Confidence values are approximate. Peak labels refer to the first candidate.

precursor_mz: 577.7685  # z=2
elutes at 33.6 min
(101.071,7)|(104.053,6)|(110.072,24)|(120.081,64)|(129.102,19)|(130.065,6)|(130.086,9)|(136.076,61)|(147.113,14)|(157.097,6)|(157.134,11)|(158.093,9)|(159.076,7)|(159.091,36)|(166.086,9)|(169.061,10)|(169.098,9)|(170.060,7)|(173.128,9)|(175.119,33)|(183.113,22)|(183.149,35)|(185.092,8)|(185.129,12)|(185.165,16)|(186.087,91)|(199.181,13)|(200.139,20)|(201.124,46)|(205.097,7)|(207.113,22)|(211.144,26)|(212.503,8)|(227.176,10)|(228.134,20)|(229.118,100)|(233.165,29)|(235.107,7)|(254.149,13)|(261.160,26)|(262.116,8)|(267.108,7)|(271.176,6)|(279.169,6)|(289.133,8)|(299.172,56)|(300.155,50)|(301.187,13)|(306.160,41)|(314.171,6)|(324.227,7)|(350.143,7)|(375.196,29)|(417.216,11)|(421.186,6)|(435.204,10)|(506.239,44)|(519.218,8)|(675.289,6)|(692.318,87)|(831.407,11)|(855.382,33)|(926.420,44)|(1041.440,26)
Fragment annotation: y1 175.119; y2 306.160; y3 435.204; y4 506.239; y5 692.318; y6 855.382; y7 926.420; y8 1041.440; b2 229.118; b3 300.155; y1-NH3 158.093; y2-NH3 289.133; y5-NH3 675.289; a2 201.124; AY-CO internal 207.113; AY internal 235.107; AYW internal 421.186; immonium M 104.053; immonium Y 136.076; immonium W 159.091
Candidate: LDAYWAEMR [confident]
Modifications: none
Theoretical neutral mass: 1153.5226 Da
Precursor mass error: -0.2 ppm
Residues whose order the peaks leave open: none

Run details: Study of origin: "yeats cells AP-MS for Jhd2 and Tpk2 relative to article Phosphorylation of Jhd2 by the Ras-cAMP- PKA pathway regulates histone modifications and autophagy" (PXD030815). The sample was prepared from Saccharomyces cerevisiae. Digestion protease: trypsin. The mass spectrometer used was Q Exactive HF, with HCD as the fragmentation method.